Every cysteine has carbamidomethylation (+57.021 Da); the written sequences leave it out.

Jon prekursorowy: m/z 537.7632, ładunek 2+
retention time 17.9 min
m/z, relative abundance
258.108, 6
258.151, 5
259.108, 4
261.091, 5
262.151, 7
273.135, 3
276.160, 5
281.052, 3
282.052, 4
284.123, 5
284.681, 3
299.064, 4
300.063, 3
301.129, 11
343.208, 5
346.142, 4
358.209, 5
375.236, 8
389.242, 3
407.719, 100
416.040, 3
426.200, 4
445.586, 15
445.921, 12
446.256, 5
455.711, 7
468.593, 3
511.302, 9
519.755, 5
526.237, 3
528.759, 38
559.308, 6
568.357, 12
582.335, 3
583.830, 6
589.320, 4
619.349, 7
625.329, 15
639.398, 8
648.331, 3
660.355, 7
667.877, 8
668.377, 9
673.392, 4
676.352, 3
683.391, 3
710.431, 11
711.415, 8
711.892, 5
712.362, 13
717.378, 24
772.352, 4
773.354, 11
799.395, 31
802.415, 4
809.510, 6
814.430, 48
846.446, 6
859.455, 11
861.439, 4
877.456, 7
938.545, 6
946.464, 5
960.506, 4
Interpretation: EMPGAAELEK (prob. 0.90)
Modified residues: none
Molecular formula: C45H75N11O17S
Calculated mass: 1073.5063 Da
Error: +5.1 ppm
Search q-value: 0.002
Residues whose order the peaks leave open: E1-M2, A6-E7, L8-K10
What each peak is: 261.091 -> b2+, 389.242 -> y3+, 407.719 -> y8++, 426.200 -> internal PGAAE, 528.759 -> parent-H2O++, 589.320 -> y5+, 660.355 -> y6+, 717.378 -> y7+, 814.430 -> y8+
Further peaks fit a co-eluting peptide: QFSSSYLSR [z=2] - 262.151 -> y2+, 375.236 -> y3+, 625.329 -> y5+, 712.362 -> y6+, 799.395 -> y7+, 946.464 -> y8+

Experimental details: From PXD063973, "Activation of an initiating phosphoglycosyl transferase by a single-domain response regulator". Organism of origin: Myxococcus xanthus DK 1622. Recorded for this sample: strain: DK1622 background; material: cells. Enzyme: trypsin. Spectra were recorded on Orbitrap Exploris 480 using HCD fragmentation.